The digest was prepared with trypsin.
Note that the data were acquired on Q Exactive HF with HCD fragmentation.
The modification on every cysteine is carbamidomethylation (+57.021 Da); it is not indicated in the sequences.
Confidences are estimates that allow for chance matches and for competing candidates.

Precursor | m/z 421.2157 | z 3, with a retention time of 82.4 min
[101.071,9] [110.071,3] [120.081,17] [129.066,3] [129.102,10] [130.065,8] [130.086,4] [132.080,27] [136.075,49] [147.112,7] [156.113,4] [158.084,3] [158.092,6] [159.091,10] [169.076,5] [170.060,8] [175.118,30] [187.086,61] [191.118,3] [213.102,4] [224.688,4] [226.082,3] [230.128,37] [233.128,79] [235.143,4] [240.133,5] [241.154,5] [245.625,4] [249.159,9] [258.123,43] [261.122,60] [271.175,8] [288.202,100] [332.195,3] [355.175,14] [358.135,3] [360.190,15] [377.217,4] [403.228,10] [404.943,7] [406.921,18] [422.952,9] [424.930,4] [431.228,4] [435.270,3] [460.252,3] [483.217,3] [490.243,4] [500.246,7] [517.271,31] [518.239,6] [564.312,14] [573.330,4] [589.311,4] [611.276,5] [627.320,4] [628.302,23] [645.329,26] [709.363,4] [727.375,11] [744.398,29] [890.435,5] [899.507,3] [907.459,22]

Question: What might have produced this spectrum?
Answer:
  AWPYVQNDLR (0.98)

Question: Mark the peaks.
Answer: 175.118: y1 | 288.202: y2 | 403.228: y3 | 517.271: y4 | 645.329: y5 | 744.398: y6 | 907.459: y7 | 258.123: b2 | 355.175: b3 | 518.239: b4 | 158.092: y1-NH3 | 271.175: y2-NH3 | 500.246: y4-NH3 | 627.320: y5-H2O | 628.302: y5-NH3 | 727.375: y6-NH3 | 890.435: y7-NH3 | 230.128: a2 | 490.243: a4 | 233.128: int PY-CO | 261.122: int PY | 358.135: int QND | 360.190: int PYV | 101.071: imm(Q) | 136.075: imm(Y) | 159.091: imm(W)